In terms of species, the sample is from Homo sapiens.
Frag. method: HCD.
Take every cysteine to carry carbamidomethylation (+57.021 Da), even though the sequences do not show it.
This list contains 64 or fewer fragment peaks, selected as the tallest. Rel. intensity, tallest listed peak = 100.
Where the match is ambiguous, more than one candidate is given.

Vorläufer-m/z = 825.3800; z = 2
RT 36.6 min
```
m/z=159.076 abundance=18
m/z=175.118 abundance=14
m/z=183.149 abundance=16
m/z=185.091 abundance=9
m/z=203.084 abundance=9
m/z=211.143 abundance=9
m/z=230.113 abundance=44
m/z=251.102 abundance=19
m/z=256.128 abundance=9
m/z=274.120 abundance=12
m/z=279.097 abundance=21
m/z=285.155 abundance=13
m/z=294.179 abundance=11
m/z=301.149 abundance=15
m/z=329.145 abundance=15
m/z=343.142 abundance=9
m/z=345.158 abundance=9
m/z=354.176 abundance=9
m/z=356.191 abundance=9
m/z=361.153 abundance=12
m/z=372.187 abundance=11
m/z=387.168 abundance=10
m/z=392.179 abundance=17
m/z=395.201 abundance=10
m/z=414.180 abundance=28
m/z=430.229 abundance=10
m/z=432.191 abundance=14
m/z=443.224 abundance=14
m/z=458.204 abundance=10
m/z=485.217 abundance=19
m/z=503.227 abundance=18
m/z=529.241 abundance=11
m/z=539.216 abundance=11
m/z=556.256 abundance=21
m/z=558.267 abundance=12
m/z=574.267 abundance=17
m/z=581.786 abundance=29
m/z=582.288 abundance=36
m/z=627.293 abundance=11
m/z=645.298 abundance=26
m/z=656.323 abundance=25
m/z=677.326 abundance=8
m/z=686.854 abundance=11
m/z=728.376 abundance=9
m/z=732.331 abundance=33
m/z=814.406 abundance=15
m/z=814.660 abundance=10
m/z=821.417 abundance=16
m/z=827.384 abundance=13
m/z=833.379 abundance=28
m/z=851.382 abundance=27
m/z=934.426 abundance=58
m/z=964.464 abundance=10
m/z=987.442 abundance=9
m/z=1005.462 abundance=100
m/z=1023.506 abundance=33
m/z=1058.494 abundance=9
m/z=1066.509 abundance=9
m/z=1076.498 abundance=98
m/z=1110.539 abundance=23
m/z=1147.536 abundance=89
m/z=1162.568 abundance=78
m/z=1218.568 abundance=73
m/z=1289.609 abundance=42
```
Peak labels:
175.118 → y1 +R
395.201 → y3 +YG
558.267 → y4 +Y
732.331 → y6 +SS
833.379 → y7 +T
934.426 → y8 +T
1076.498 → y10 +AA
1147.536 → y11 +A
1218.568 → y12 +A
1289.609 → y13 +A
159.076 → b2 +SA
230.113 → b3 +A
361.153 → b4 +M
432.191 → b5 +A
503.227 → b6 +A
574.267 → b7 +A
645.298 → b8 +A
1005.462 → b12
1058.494 → y10-H2O
343.142 → b4-H2O
414.180 → b5-H2O
485.217 → b6-H2O
556.256 → b7-H2O
627.293 → b8-H2O
203.084 → internal AM
251.102 → internal SY
274.120 → internal AAM
285.155 → internal AAAA
345.158 → internal AAMA
Proposed peptide: SAAMAAAAATTSSYYGR
Probability: 99%
Lower-ranked matches: nothing close
Error: -3.7 ppm | Intensity explained: 60% | Observed mass: 1648.745 Da